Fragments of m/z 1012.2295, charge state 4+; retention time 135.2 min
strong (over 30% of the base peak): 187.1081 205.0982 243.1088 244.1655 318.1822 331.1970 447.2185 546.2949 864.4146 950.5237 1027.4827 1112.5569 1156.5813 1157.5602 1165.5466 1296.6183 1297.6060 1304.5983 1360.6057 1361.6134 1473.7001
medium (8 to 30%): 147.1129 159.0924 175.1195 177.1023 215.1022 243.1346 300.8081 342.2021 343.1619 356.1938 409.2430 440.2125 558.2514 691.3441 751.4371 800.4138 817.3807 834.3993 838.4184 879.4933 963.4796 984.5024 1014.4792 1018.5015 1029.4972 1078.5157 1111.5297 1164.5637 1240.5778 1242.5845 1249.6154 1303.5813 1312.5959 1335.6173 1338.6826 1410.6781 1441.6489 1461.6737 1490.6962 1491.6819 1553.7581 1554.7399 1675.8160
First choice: NPQTHLKDPDMVWDFWSLC(cam)PESLHQVTFLFSDR
Confidence: 0.90
Modified residues: carbamidomethylation on C19
Theoretical neutral mass: 4044.8927 Da
Precursor error: -0.9 ppm
Share of listed intensity explained: 17%
Species: Rattus norvegicus
Assignments: immonium W at 159.0924, y1 at 175.1195, b6 at 691.3441, y14²⁺ at 838.4184, y8 at 984.5024, b9-NH3 at 1014.4792, y17²⁺ at 1018.5015, y18²⁺ at 1111.5297, y9 at 1112.5569, y20²⁺ at 1242.5845, y10 at 1249.6154, y21²⁺ at 1335.6173, y23-H2O²⁺ at 1441.6489, y14 at 1675.8160

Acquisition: The sample was sourced from Rattus norvegicus. Sample conditions: strain: Sprague-Dawley; material: liver; treatment: none (standard diet alone); dose: 0 mg/kg body weight; medium: standard diet; time: 12 weeks. Proteins were cut into peptides with trypsin. The mass spectrometer used was Q Exactive, with HCD as the fragmentation method.